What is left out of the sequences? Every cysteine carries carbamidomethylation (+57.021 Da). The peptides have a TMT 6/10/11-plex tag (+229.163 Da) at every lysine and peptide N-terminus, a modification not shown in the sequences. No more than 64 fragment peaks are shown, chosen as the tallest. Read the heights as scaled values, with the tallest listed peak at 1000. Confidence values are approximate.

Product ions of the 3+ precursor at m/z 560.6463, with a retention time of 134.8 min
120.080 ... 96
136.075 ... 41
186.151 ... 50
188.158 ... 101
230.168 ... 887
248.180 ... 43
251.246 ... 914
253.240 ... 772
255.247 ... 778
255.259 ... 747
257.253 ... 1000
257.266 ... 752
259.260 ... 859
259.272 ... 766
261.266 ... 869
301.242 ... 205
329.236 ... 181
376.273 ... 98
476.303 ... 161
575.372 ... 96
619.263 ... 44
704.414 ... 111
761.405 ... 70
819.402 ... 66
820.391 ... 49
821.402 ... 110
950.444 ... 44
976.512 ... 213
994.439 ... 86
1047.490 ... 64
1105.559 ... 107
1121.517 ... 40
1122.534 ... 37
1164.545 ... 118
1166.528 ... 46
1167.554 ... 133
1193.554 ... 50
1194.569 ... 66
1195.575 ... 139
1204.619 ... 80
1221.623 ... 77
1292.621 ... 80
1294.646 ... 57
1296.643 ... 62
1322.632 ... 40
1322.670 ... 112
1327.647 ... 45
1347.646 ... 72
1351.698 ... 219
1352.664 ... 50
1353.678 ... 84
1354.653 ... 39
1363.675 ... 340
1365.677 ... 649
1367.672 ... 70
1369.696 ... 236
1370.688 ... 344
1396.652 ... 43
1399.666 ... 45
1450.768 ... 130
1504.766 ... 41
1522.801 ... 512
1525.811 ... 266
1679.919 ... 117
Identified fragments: no ion series assigned
Call: no reliable match
Measured neutral mass: 1678.917 Da

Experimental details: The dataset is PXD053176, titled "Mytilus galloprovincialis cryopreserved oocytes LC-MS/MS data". Sample origin: Mytilus galloprovincialis. Sample details: material: oocytes; multiplexed conditions: seawater control, DMSO 1.5 M, ethylene glycol 1.5 M, each cryoprotectant with flash freezing or monitored slow freezing; fraction: 7. Enzyme used for proteolysis: trypsin. For these measurements the instrument was LTQ Orbitrap Elite.